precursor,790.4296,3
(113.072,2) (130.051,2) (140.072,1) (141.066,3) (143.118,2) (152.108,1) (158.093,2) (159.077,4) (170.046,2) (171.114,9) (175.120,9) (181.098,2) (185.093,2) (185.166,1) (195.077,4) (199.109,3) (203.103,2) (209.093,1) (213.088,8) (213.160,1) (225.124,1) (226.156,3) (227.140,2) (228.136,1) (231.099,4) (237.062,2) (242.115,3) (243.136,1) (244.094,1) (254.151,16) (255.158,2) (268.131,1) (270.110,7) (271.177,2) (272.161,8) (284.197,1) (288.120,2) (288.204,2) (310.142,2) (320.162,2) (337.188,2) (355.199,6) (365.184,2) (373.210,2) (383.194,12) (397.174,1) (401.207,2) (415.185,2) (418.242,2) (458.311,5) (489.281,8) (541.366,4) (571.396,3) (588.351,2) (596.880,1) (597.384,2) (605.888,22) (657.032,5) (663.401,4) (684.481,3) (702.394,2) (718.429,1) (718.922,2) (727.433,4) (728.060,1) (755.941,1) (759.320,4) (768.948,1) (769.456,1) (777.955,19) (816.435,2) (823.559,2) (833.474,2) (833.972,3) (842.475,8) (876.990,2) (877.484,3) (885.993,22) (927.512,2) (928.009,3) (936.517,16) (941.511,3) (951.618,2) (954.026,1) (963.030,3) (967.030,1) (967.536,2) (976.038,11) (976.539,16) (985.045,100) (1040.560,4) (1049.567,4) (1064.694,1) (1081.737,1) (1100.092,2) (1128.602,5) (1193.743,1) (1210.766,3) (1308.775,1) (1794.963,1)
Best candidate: LGTEPTSETQDELQRLLGLLR (99%)
PTMs: none
Intensity explained: 82%
Bonds covered: 17 of 20
Protein: Nuclear valosin-containing protein-like (NVL, O15381)
Residues: 516-536
Protein's organism: Homo sapiens
Observed mass: 2368.267 Da
Order not fixed by the main ion series: L13-R15, G18-L19
Marked peaks: GT-H2O internal (141.066), a2 (143.118), y1-NH3 (158.093), GT internal (159.077), b2 (171.114), y1 (175.120), PT-H2O internal (181.098), PT internal (199.109), TE-CO internal (203.103), TE-H2O internal (213.088), EL-H2O internal (225.124), TE internal (231.099), EL internal (243.136), QD internal (244.094), b3-H2O (254.151), GTE-H2O internal (270.110), y2-NH3 (271.177), b3 (272.161), LLG internal (284.197), GTE internal (288.120), y2 (288.204), a4 (373.210), b4-H2O (383.194), b4 (401.207), EPTS internal (415.185), y4 (458.311), y9++ (541.366), y5 (571.396), y10-H2O++ (596.880), y10-H2O++ iso1 (597.384), y10++ (605.888), y11++ (663.401), y6 (684.481), y12-H2O++ (718.429), y12-NH3++ (718.922), y12++ (727.433), y13-H2O++ (768.948), y13-H2O++ iso1 (769.456), y13++ (777.955), y7-NH3 (823.559), y14-H2O++ (833.474), y14-NH3++ (833.972), y14++ (842.475), y15-H2O++ (876.990), y15-NH3++ (877.484), y15++ (885.993), y16-H2O++ (927.512), y16-NH3++ (928.009), y16++ (936.517), y8-NH3 (951.618), y17-H2O++ (976.038), y17-NH3++ (976.539), y17++ (985.045), y18-H2O++ (1040.560), y18++ (1049.567), y9-NH3 (1064.694), y19++ (1100.092), y20++ (1128.602), y10-NH3 (1193.743), y10 (1210.766), y11-NH3 (1308.775)

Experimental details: The biological material was derived from Homo sapiens. The proteins underwent trypsin digestion. Fragmentation | HCD.